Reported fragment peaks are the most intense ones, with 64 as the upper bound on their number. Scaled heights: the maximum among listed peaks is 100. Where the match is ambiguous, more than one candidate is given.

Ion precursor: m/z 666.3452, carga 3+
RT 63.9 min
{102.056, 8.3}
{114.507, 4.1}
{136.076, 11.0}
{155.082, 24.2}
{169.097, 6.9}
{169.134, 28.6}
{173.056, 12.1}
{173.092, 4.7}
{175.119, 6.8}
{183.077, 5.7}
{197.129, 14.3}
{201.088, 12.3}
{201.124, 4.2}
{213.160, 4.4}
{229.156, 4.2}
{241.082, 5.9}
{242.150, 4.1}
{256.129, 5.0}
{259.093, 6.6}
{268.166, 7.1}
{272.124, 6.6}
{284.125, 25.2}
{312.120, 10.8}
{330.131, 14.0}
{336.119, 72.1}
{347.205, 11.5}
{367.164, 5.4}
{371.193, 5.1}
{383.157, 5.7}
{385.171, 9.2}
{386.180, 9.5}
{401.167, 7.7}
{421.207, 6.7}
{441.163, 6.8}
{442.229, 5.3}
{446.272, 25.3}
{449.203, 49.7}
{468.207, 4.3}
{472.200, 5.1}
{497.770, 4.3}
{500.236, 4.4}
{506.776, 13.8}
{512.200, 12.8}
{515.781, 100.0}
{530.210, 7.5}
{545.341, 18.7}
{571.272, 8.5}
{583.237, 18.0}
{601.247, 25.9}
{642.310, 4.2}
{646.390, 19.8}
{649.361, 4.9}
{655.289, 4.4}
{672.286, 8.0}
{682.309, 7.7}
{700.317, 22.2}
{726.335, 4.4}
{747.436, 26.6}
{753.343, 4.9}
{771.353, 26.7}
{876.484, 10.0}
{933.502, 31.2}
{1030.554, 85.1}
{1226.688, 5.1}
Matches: {"EAEEAAVAPVPGETTVVTAR": "99%"}
Modifications: none | Calculated monoisotopic mass: 1996.0113 Da | Bonds covered: 15 of 19 | Order not fixed by the main ion series: E1-A2, E4-A5, P9-V10, T18-A19
Marked peaks: 102.056 -> a1, 155.082 -> internal PG, 169.097 -> internal AP, 169.134 -> internal PV-CO, 173.092 -> a2, 175.119 -> y1, 183.077 -> b2-H2O, 197.129 -> internal PV, 201.088 -> b2, 201.124 -> internal TV, 241.082 -> internal EE-H2O, 242.150 -> internal AAV, 259.093 -> internal EE, 268.166 -> internal VAP, 272.124 -> internal EAA, 284.125 -> internal PGE, 312.120 -> b3-H2O, 330.131 -> b3, 347.205 -> y3, 371.193 -> internal EAAV, 385.171 -> internal PGET, 401.167 -> internal AEEA, 441.163 -> b4-H2O, 446.272 -> y4, 506.776 -> y10-H2O²⁺, 512.200 -> b5-H2O, 515.781 -> y10²⁺, 530.210 -> b5, 545.341 -> y5, 583.237 -> b6-H2O, 601.247 -> b6, 646.390 -> y6, 649.361 -> y13²⁺, 682.309 -> b7-H2O, 700.317 -> b7, 747.436 -> y7, 753.343 -> b8-H2O, 771.353 -> b8, 876.484 -> y8, 933.502 -> y9, 1030.554 -> y10, 1226.688 -> y12

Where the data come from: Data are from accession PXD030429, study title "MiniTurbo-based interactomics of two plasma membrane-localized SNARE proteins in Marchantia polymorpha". Species: Marchantia polymorpha. Protease used: trypsin. Setup: Q Exactive, HCD.